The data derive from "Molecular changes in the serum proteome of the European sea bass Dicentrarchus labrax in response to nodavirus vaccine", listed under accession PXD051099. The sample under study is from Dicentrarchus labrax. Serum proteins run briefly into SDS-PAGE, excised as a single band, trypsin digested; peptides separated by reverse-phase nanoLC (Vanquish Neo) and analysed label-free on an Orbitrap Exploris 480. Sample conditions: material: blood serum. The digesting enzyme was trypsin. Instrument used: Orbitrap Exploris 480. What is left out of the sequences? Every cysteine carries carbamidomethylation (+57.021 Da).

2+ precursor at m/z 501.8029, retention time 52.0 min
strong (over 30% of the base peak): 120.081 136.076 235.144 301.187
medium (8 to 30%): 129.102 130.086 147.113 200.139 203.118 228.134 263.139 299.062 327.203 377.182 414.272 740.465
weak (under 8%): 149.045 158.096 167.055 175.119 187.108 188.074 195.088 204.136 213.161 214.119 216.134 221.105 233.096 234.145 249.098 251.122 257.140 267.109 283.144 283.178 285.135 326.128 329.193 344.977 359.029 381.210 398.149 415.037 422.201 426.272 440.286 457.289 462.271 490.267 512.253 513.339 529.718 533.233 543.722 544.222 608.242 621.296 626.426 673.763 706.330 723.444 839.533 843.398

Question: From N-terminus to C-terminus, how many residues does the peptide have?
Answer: It contains 9 residues.

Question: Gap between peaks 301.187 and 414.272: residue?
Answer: Measured gap 113.085 versus residue mass 113.084: a match to leucine or isoleucine (L/I).

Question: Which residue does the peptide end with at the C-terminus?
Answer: That is lysine (K).

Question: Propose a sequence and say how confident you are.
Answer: YVNIVIPGK
Reliability: confident, 99%

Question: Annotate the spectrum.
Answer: {"136.08": "Imm-Y", "301.19": "y3", "235.14": "a2", "327.20": "internal-VNI", "129.10": "y1-H2O", "740.47": "y7", "147.11": "y1", "263.14": "b2", "228.13": "internal-NI", "377.18": "b3", "414.27": "y4", "200.14": "internal-NI-CO", "130.09": "y1-NH3", "513.34": "y5", "204.14": "y2", "440.29": "internal-NIVI", "626.43": "y6", "187.11": "y2-NH3", "283.18": "y3-H2O", "214.12": "internal-VN", "490.27": "b4", "839.53": "y8", "462.27": "a4", "213.16": "internal-IV", "723.44": "y7-NH3", "426.27": "internal-VNIV"}

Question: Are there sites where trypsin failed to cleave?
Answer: None were missed.

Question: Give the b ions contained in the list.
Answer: b2, b3 and b4.